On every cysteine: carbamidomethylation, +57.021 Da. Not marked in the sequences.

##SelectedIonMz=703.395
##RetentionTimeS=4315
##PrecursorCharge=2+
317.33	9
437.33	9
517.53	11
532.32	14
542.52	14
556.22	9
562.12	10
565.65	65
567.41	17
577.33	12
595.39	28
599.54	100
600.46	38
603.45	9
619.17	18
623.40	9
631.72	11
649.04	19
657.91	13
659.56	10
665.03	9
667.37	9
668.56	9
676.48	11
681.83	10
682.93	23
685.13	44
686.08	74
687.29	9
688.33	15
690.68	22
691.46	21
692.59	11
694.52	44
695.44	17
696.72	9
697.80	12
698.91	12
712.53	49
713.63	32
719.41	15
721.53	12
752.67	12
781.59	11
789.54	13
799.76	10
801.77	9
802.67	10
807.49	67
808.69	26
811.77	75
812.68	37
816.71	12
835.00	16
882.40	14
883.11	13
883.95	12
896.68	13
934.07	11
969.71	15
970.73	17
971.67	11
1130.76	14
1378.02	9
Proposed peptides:
1. YLCSAVLPLLTR | 99%
Modifications: only the fixed ones | Explained intensity: 45% | Bonds covered: 6 of 11 | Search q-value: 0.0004 | Protein's organism: Mus musculus | Observed mass: 1404.775 Da | Residues whose order the peaks leave open: Y1-L2, S4-A5, P8-L10, T11-R12
Annotation: 599.54 is y5+, 712.53 is y6+ +L, 811.77 is y7+ +V, 969.71 is y9+ +SA, 565.65 is y10++ +C, 437.33 is b3+ +YLC, 595.39 is b5+ +SA, 807.49 is b7+ +VL, 1130.76 is b10+ +PLL, 577.33 is b5-H2O+, 676.48 is b6-H2O+, 789.54 is b7-H2O+, 567.41 is a5+, 694.52 is precursor-H2O++, 600.46 is y5+ 13C, 812.68 is y7+ 13C

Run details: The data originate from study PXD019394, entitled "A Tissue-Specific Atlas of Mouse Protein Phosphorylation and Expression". Sample species: Mus musculus. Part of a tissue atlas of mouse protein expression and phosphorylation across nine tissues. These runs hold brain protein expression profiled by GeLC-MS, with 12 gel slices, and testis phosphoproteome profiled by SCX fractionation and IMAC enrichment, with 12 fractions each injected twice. Tissue protein extracts separated by SDS-PAGE (65 µg), gel slices digested in-gel with trypsin; phosphopeptides enriched by SCX fractionation and IMAC; LC-MS/MS on LTQ-Velos-Orbitrap. The sample: run type: fraction series; material: brain; extract: whole proteome, in-gel tryptic digest; fraction: 1. The enzyme used for digestion was trypsin. Spectra were acquired by CID fragmentation. Low-resolution MS/MS; allow 0.5 m/z on fragment masses.